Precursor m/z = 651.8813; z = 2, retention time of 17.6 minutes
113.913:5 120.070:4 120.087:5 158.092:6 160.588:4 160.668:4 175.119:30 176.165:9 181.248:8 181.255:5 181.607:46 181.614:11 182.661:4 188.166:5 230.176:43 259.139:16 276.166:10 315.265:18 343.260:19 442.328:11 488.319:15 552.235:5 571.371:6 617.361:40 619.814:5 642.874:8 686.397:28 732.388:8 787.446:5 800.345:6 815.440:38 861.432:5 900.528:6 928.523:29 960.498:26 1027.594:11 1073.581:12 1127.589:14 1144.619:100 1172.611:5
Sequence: (+229.16)-IVEDELVTR - very high
Modified residues: a TMT 6/10/11-plex tag on the N-terminus
Molecular formula: C54[13C]4H100N13[15N]O19
Precursor mass error: +6.7 ppm
Share of listed intensity explained: 53%
Protein's organism: Escherichia coli
Peptide ends: one end was not made by the enzyme
Order not shown by the fragments: none
Assignments:
113.913 5 unassigned
120.070 4 unassigned
120.087 5 unassigned
158.092 6 y_1-NH3
160.588 4 unassigned
160.668 4 unassigned
175.119 30 y_1
176.165 9 unassigned
181.248 8 unassigned
181.255 5 unassigned
181.607 46 unassigned
181.614 11 unassigned
182.661 4 unassigned
188.166 5 unassigned
230.176 43 unassigned
259.139 16 y_2-NH3
276.166 10 y_2
315.265 18 a_1
343.260 19 b_1
442.328 11 b_2
488.319 15 y_4
552.235 5 unassigned
571.371 6 b_3
617.361 40 y_5
619.814 5 unassigned
642.874 8 prec-H2O(2+)
686.397 28 b_4
732.388 8 y_6
787.446 5 a_5
800.345 6 unassigned
815.440 38 b_5
861.432 5 y_7
900.528 6 a_6
928.523 29 b_6
960.498 26 y_8
1027.594 11 b_7
1073.581 12 unassigned
1127.589 14 unassigned
1144.619 100 unassigned
1172.611 5 unassigned

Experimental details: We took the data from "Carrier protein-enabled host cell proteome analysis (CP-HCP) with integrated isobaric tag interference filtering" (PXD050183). The sample was prepared from Escherichia coli. The proteins underwent trypsin digestion. The instrument in this experiment was Orbitrap Fusion; ions were fragmented by HCD.